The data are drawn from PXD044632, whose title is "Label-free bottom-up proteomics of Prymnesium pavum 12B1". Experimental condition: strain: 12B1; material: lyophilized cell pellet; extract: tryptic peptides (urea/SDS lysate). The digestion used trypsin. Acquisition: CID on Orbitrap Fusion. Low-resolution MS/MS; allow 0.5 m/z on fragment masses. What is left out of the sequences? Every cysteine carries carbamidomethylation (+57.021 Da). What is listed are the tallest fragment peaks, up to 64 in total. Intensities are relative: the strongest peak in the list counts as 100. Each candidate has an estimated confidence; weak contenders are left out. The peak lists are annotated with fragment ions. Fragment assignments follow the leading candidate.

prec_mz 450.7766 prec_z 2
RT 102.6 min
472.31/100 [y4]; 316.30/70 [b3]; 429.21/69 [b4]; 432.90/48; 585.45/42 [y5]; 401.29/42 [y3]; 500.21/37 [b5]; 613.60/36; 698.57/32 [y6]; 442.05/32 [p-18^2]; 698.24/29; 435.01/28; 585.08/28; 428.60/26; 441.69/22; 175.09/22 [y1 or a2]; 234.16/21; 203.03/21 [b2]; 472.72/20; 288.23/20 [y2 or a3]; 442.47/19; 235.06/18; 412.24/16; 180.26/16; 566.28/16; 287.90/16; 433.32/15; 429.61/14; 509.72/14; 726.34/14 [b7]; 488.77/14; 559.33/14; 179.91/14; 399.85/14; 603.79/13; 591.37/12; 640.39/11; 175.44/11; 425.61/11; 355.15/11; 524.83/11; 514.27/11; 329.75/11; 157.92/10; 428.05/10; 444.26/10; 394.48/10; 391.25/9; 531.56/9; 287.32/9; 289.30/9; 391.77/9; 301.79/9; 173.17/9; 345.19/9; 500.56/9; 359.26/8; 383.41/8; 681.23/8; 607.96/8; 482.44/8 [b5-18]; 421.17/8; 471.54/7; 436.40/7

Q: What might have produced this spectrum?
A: SDLLALLR
Assignment confidence: confident, 99%

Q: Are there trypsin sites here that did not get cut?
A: Missed sites: 0.

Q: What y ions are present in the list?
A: y3, y4, y5 and y6.